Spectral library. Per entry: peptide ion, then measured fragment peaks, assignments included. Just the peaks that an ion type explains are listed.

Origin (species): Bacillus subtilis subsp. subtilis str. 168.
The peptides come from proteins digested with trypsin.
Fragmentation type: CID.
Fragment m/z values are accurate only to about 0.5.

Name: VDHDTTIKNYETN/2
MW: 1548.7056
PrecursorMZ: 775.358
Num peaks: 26
352.21 11 b3
449.22 21 b4-H2O
467.30 24 b4
550.31 11 b5-H2O
568.25 21 b5
640.42 16 y5
651.41 25 b6-H2O
668.53 100 y11++
669.38 25 b6
709.27 78 b12++
726.13 18 y12++
751.42 30 y6-NH3
752.57 15 y6-NH3 M+1
764.45 51 b7-H2O
766.58 72 precursor-H2O++
782.53 39 b7
783.49 16 b7 M+1
881.51 26 y7
910.55 17 b8
982.57 32 y8
1083.61 23 y9
1084.70 13 y9 M+1
1187.57 22 b10
1188.73 11 b10 M+1
1198.64 21 y10
1316.68 49 b11
Assignment confidence: 0.99

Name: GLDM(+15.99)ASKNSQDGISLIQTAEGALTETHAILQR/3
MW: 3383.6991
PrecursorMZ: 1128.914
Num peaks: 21
600.36 25 y5
737.57 36 y6
838.61 50 y7
839.66 28 y7 M+1
967.65 36 y8
1068.74 100 y9
1069.72 62 y9 M+1
1111.54 70 y21++
1181.79 58 y10
1182.84 39 y10 M+1
1252.79 30 y11
1309.92 58 y12
1334.06 74 y25++
1393.40 28 b27++
1420.66 29 b14
1428.70 31 b28++
1438.87 40 y13
1485.64 64 b29++
1510.05 28 y14
1510.97 31 y14 M+1
1610.98 26 y15
Assignment confidence: 0.99

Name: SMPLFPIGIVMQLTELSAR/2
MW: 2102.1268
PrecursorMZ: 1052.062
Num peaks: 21
446.30 3 y4
548.45 3 a5
576.28 8 b5
577.22 3 b5 M+1
676.50 5 y6
764.68 10 y14++
768.50 3 b7-H2O
786.48 3 b7
789.54 5 y7
837.78 9 y15++
917.65 6 y8
943.33 100 y17++
1147.69 19 y10
1148.77 5 y10 M+1
1243.75 2 y11-NH3
1260.77 6 y11
1317.86 12 y12
1318.86 9 y12 M+1
1527.97 68 y14
1675.05 5 y15
1676.09 4 y15 M+1
Assignment confidence: 0.99

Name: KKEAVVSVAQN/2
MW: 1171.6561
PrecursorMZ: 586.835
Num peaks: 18
243.09 8 y2-H2O
332.14 8 y3
386.28 10 b3
439.27 6 b4-H2O
518.26 13 y5
520.95 38 b10++
523.28 14 y10++
556.24 24 b5
557.38 7 b5 M+1
578.15 100 precursor-H2O++
617.41 6 y6
655.44 36 b6
656.54 9 b6 M+1
742.40 8 b7
841.49 17 b8
842.43 9 b8 M+1
912.67 15 b9
913.64 10 b9 M+1
Assignment confidence: 0.99